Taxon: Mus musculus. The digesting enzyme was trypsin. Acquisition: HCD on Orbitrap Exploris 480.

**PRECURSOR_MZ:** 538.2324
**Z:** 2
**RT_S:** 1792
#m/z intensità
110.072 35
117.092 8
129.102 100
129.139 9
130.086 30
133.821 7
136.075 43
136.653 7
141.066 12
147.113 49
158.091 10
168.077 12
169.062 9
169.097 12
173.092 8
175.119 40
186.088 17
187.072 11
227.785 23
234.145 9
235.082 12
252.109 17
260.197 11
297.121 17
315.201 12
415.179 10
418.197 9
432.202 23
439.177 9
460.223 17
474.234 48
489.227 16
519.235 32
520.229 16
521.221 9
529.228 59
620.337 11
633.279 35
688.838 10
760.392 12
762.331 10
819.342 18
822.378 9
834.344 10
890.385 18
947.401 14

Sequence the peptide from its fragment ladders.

The precursor ion (m/z 538.2324, charge 2+) has a neutral mass of 1074.450 Da.

y fragments, read from the C-terminus, starting with one water and one proton (19.018):
y1 175.119: +156.101 = R
y3 432.202: +257.083 = a gap that could be C(+57.02) + P, or E + Q
y4 519.235: +87.033 = S
y5 633.279: +114.044 = N
y? 819.342: +186.063 = a gap that could be W, or A + D, or E + G
y? 890.385: +71.043 = A
y? 947.401: +57.016 = G
Remainder from the last y ion to MH+: 128.06 = Q

Putting the steps together: QGA[gap 186.063]NS[gap 257.083]R. This is not a full sequence.

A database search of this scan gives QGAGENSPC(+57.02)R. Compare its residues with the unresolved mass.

186.063: GE, 186.064 by calculation
257.083: PC(+57.02), 257.083 by calculation
The whole peptide comes to 1074.451 Da, against 1074.450 measured.

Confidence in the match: high, 99%
Fragment assignments: 175.12: y1 +R, 432.20: y3 +PC(+57.02), 519.24: y4 +S, 633.28: y5 +N, 819.34: y7 +GE, 890.39: y8 +A, 947.40: y9 +G, 186.09: b2 +QG, 415.18: y3-NH3, 168.08: b2-H2O, 169.06: b2-NH3, 297.12: b4-NH3, 158.09: a2, 529.23: precursor-H2O++